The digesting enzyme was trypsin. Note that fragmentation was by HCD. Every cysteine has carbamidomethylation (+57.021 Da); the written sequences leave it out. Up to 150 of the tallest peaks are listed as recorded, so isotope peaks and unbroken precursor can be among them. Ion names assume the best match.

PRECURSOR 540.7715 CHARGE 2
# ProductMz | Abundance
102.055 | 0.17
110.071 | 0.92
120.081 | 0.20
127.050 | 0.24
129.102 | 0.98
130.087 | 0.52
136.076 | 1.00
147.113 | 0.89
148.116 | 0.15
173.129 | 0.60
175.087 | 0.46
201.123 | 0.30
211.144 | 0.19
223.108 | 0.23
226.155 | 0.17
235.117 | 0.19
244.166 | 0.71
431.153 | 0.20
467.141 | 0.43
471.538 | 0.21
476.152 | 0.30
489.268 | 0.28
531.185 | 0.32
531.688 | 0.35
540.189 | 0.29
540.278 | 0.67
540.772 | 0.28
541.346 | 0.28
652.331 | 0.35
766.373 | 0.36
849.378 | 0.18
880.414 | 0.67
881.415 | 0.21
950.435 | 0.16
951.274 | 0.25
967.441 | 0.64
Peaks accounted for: y1 +K (147.113), y2 +P (244.166), y5 +GTS (489.268), y6 +Y (652.331), y7 +N (766.373), y8 +N (880.414), y9 +S (967.441), b2 +LS (201.123), y1-H2O (129.102), y1-NH3 (130.087), y2-H2O (226.155), a2 (173.129), parent++ (540.772), imm(Y) (136.076), y1 isotope (148.116), y8 isotope (881.415)
Matches:
1) LSNNYGTSPK (high, 99%)
Modified residues: none
Calculated monoisotopic mass: 1079.5247 Da
Precursor error: +3.4 ppm
Intensity explained: 56%
Bond coverage: 7 of 9
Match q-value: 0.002